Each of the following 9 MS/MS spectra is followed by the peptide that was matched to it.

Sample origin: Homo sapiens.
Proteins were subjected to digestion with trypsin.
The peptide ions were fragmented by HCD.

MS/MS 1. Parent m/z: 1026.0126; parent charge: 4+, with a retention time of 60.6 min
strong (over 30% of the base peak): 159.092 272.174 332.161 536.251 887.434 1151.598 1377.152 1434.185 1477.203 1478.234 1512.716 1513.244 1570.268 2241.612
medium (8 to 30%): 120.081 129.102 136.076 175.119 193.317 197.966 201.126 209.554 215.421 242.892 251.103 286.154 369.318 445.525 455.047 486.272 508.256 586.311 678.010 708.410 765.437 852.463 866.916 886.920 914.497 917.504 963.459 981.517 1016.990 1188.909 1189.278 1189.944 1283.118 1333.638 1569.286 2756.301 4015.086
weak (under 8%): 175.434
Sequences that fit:
1. YSVWIGGSILASLSTFQQMWISKQEYDESGPSIVHR isolated at M+1, 90%
Elemental formula: C186H279N47O56S
Assigned peaks:
175.119 y1 +R
708.410 y6
765.437 y7 +G
852.463 y8 +S
981.517 y9 +E
1283.118 y21^2+
1333.638 y22^2+ +T
1377.152 y23^2+ +S
1477.203 y25^2+ +SL
1512.716 y26^2+ +A
1569.286 y27^2+ +L
1188.909 y32^3+
251.103 b2 +YS
536.251 b4 +VW
332.161 b3-H2O
508.256 a4
201.126 SI internal
286.154 VW internal
486.272 SVWI internal
120.081 Imm-F
136.076 Imm-Y
159.092 Imm-W

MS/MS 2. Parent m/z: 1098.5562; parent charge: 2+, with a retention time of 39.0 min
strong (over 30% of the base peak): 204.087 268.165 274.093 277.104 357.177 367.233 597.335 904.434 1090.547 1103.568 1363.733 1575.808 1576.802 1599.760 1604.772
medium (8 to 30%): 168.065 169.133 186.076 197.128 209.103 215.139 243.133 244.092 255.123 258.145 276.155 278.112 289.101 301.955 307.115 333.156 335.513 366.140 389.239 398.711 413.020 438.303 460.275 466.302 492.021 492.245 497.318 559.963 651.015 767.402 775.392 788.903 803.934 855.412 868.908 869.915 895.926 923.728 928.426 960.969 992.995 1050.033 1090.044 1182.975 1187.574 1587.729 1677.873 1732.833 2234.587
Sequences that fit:
1. IENYTPDLPRADVDHAIEK, 90%
Elemental formula: C96H150N26O33
Assigned peaks:
276.155 y2 +EK
389.239 y3 +I
460.275 y4 +A
597.335 y5 +H
1363.733 y12
1575.808 y14 +PD
243.133 b2 +IE
357.177 b3 +N
1599.760 b14
868.908 b15^2+ +H
904.434 b16^2+ +A
960.969 b17^2+ +I
258.145 y2-H2O
895.926 b16-NH3^2+
215.139 a2
1090.044 p-NH3^2+
1090.547 p-NH3^2+ isotope
1576.802 y14 isotope

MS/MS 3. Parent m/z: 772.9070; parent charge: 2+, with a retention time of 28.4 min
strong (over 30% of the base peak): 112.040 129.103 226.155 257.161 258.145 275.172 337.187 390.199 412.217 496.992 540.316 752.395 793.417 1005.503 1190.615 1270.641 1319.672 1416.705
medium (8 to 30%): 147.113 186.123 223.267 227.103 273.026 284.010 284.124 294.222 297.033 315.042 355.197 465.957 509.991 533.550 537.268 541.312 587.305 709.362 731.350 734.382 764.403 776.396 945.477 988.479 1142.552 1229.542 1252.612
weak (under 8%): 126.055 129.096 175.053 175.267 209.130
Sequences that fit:
1. KPEGKPDQKFDQK, 99%
Elemental formula: C68H109N19O22
Assigned peaks:
147.113 y1 +K
275.172 y2 +Q
390.199 y3 +D
537.268 y4 +F
793.417 y6 +QK
1005.503 y8 +PD
1190.615 y10 +GK
1319.672 y11 +E
1416.705 y12 +P
226.155 b2 +KP
355.197 b3 +E
412.217 b4 +G
540.316 b5 +K
752.395 b7 +PD
1270.641 b11
129.103 y1-H2O
257.161 y2-H2O
258.145 y2-NH3
776.396 y6-NH3
988.479 y8-NH3
587.305 y10-NH3^2+
209.130 b2-NH3
337.187 b3-H2O
734.382 b7-H2O
764.403 p-NH3^2+
186.123 GK internal
227.103 PE internal
284.124 PEG internal

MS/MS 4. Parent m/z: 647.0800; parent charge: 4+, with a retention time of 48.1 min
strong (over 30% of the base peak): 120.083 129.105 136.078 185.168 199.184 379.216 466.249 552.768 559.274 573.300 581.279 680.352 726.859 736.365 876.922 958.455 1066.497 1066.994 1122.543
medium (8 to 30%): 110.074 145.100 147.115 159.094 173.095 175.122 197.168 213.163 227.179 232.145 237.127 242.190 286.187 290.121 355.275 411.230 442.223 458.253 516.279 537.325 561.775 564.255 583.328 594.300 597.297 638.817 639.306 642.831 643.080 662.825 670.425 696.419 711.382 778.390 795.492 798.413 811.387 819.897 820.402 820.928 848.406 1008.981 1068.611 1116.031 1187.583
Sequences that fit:
1. KIIVDTYGGWGAHGGGAFSGKDYTK, 99%
Elemental formula: C118H173N31O35
Assigned peaks:
147.115 y1 +K
411.230 y3 +YT
711.382 y6 +GKD
798.413 y7 +S
1187.583 y12
594.300 y12^2+
662.825 y13^2+ +H
442.223 y13^3+
726.859 y15^2+ +GA
819.897 y16^2+ +W
848.406 y17^2+ +G
876.922 y18^2+ +G
958.455 y19^2+ +Y
639.306 y19^3+
1008.981 y20^2+ +T
1066.497 y21^2+ +D
1116.031 y22^2+ +V
242.190 b2 +KI
355.275 b3 +I
670.425 b6 +VDT
820.928 b17^2+
129.105 y1-H2O
811.387 y16-NH3^2+
642.831 p-NH3^4+
110.074 Imm-H
120.083 Imm-F
136.078 Imm-Y
159.094 Imm-W
643.080 p-NH3^4+ isotope
820.402 y16^2+ isotope
1066.994 y21^2+ isotope

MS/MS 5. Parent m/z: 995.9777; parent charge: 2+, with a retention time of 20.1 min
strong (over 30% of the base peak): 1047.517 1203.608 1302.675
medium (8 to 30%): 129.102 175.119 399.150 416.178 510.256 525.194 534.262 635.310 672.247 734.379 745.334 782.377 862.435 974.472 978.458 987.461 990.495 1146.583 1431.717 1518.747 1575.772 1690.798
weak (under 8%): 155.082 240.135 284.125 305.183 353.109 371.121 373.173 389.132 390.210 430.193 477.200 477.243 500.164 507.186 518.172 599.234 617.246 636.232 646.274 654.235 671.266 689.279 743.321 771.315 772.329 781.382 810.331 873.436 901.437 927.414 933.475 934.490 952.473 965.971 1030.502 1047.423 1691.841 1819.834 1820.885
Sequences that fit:
1. (carb)-KEDGSEVGVGGAQVTGSNTR, 99%
Elemental formula: C78H131N27O34
Assigned peaks:
175.119 y1 +R
390.210 y3 +NT
477.243 y4 +S
534.262 y5 +G
635.310 y6 +T
734.379 y7 +V
862.435 y8 +Q
933.475 y9 +A
990.495 y10 +G
1047.517 y11 +G
1146.583 y12 +V
1203.608 y13 +G
1302.675 y14 +V
1431.717 y15 +E
1518.747 y16 +S
1575.772 y17 +G
1690.798 y18 +D
1819.834 y19 +E
416.178 b3 +(carb)-KED
689.279 b6 +GSE
284.125 b2-NH3
399.150 b3-NH3
671.266 b6-H2O
672.247 b6-NH3
771.315 b7-NH3
927.414 b9-NH3
987.461 p-NH3^2+
373.173 GSEV internal
389.132 EDGS internal

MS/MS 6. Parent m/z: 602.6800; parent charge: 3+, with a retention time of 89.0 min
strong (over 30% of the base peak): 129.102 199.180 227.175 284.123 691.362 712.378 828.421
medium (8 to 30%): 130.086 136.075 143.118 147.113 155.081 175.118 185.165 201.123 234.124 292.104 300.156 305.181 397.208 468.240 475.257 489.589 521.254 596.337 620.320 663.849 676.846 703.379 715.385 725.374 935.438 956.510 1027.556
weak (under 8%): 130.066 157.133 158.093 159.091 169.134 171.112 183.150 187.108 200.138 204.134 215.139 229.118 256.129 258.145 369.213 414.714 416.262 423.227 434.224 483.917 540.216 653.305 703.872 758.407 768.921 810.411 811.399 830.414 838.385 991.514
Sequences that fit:
1. (carb)-LLLPGELAKHAVSEGTK, 90%
Elemental formula: C80H136N22O25
Assigned peaks:
147.113 y1 +K
305.181 y3 +GT
434.224 y4 +E
521.254 y5 +S
620.320 y6 +V
691.362 y7 +A
828.421 y8 +H
414.714 y8^2+
956.510 y9 +K
1027.556 y10 +A
663.849 y13^2+ +GEL
712.378 y14^2+ +P
475.257 y14^3+
768.921 y15^2+ +L
130.086 y1-NH3
810.411 y8-H2O
811.399 y8-NH3
703.379 y14-H2O^2+
703.872 y14-NH3^2+
129.102 a1
258.145 AVS internal
284.123 PGE internal
300.156 GEL internal
397.208 LPGE internal
596.337 PGELAK internal

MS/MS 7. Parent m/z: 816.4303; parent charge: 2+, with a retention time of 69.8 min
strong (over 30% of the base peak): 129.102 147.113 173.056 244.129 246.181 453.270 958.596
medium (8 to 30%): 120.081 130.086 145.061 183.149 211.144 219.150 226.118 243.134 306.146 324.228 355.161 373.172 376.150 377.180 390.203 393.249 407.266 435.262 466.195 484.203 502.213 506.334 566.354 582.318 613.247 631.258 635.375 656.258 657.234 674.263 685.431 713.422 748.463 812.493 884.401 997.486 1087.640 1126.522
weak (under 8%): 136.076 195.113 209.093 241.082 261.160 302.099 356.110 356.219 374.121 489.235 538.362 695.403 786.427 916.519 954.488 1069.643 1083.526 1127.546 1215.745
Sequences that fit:
1. (carb)-EEDKEPLIELFVK, 99%
Elemental formula: C74H118N16O25
Assigned peaks:
147.113 y1 +K
246.181 y2 +V
393.249 y3 +F
506.334 y4 +L
635.375 y5 +E
748.463 y6 +I
958.596 y8 +PL
1087.640 y9 +E
1215.745 y10 +K
173.056 b1 +(carb)-E
302.099 b2 +E
674.263 b5 +DKE
884.401 b7 +PL
997.486 b8 +I
1126.522 b9 +E
129.102 y1-H2O
130.086 y1-NH3
656.258 b5-H2O
657.234 b5-NH3
145.061 a1
183.149 PL-CO internal
211.144 PL internal
243.134 IE internal
244.129 DK internal
261.160 LF internal
324.228 PLI internal
355.161 EDK-H2O internal
356.219 LIE internal
373.172 EDK internal
390.203 ELF internal
453.270 EPLI internal
502.213 EDKE internal
566.354 PLIEL internal
713.422 PLIELF internal
120.081 Imm-F

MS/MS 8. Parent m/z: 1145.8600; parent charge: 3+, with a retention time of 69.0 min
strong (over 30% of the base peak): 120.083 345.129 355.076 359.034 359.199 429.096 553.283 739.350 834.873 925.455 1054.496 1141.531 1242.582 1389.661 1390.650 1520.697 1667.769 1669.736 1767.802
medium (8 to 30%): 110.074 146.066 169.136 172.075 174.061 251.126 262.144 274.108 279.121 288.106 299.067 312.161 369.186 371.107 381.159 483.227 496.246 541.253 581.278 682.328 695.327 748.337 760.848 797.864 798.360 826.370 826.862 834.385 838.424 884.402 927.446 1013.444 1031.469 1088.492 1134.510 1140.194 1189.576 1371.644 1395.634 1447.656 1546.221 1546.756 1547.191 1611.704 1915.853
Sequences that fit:
1. (ac)-NGQLNGFHEAFIEEGTFLFTSESVGEGHPDK, 90%
Elemental formula: C153H219N39O52
Assigned peaks:
262.144 y2 +DK
359.199 y3 +P
553.283 y5 +GH
682.328 y6 +E
739.350 y7 +G
838.424 y8 +V
925.455 y9 +S
1054.496 y10 +E
1141.531 y11 +S
1242.582 y12 +T
1389.661 y13 +F
695.327 y13^2+
1371.644 y13-H2O
1667.769 b15-H2O
834.385 b15-H2O^2+
172.075 NG internal
381.159 GEGH internal
110.074 Imm-H
120.083 Imm-F

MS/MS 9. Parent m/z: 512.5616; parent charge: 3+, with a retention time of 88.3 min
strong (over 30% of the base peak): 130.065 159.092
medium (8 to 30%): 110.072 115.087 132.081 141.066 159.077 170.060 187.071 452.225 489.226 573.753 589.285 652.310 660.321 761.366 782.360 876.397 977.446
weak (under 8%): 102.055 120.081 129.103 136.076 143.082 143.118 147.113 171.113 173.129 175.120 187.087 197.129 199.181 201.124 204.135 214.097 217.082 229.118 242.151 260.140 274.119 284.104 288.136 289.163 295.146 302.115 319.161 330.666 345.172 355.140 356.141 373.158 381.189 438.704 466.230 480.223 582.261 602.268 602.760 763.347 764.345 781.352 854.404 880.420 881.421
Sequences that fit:
1. ADWWTN(deam)TAHYNR, 99%
Elemental formula: C69H90N20O21
Assigned peaks:
175.120 y1 +R
289.163 y2 +N
452.225 y3 +Y
589.285 y4 +H
295.146 y4^2+
660.321 y5 +A
330.666 y5^2+
761.366 y6 +T
381.189 y6^2+
876.397 y7 +N(deam)
438.704 y7^2+
977.446 y8 +T
489.226 y8^2+
582.261 y9^2+ +W
187.071 b2 +AD
480.223 y8-H2O^2+
573.753 y9-NH3^2+
355.140 b3-H2O
159.077 a2
217.082 TN(deam) internal
260.140 WT-CO internal
274.119 DW-CO internal
288.136 WT internal
302.115 DW internal
110.072 Imm-H
136.076 Imm-Y
159.092 Imm-W